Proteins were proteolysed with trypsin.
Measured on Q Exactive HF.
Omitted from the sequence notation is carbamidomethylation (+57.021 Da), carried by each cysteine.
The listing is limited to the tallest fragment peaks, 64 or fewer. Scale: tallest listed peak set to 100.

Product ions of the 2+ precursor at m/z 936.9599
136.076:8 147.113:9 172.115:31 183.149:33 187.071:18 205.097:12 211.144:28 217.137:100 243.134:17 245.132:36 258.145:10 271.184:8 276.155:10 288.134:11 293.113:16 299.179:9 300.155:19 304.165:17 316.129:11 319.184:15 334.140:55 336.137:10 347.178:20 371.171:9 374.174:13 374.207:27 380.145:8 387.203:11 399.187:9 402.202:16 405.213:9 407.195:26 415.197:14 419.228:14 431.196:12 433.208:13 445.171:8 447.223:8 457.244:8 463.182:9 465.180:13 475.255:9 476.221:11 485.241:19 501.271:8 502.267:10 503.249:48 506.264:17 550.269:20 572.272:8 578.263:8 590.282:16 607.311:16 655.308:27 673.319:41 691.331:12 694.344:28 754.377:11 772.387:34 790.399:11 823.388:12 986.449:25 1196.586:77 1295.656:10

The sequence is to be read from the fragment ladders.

A precursor at m/z 936.9599 with charge 2+ means a neutral mass of 1871.905 Da.

Stepping through the y ions from the C-terminus, beginning from water plus a proton (19.018):
y1 147.113: +128.095 = K
y2 276.155: +129.042 = E
y3 407.195: +131.040 = M
y4 506.264: +99.069 = V
y5 607.311: +101.047 = T
y6 694.344: +87.033 = S
y7 823.388: +129.044 = E
y8 986.449: +163.061 = Y
y10 1196.586: +210.137 = a gap that fits L/I + P (order open)
y11 1295.656: +99.070 = V
Final y -> MH+: 577.26 = a stretch that the mass alone does not identify

b ladder, starting at 1.007 for a proton, read from the N-terminus:
b2 245.132: +244.125 = a gap that fits F + P, or L/I + M (order open)
b3 374.174: +129.042 = E
b4 431.196: +57.022 = G
b5 578.263: +147.067 = F

Putting the steps together: {244.125}EGFV{210.137}YESTVMEK. This is not a full sequence.

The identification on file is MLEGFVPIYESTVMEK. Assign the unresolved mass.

The gap of 244.125 is ML, calculated 244.125.
The gap of 210.137 is PI, calculated 210.137.
Its calculated mass is 1871.905 Da, and the precursor gives 1871.905.

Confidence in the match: 0.99
Interpreted peaks:
136.076,imm(Y)
147.113,y1+
217.137,a2+
245.132,b2+
258.145,y2-H2O+
276.155,y2+
300.155,internal LEG
304.165,internal GFV
316.129,internal EGF-H2O
334.140,internal EGF
374.174,b3+
374.207,internal PIY
380.145,internal YES
407.195,y3+
431.196,b4+
433.208,internal EGFV
447.223,internal LEGF
503.249,internal PIYE
506.264,y4+
550.269,y9++
578.263,b5+
590.282,y5-NH3+
607.311,y5+
691.331,internal PIYEST
694.344,y6+
823.388,y7+
986.449,y8+
1196.586,y10+
1295.656,y11+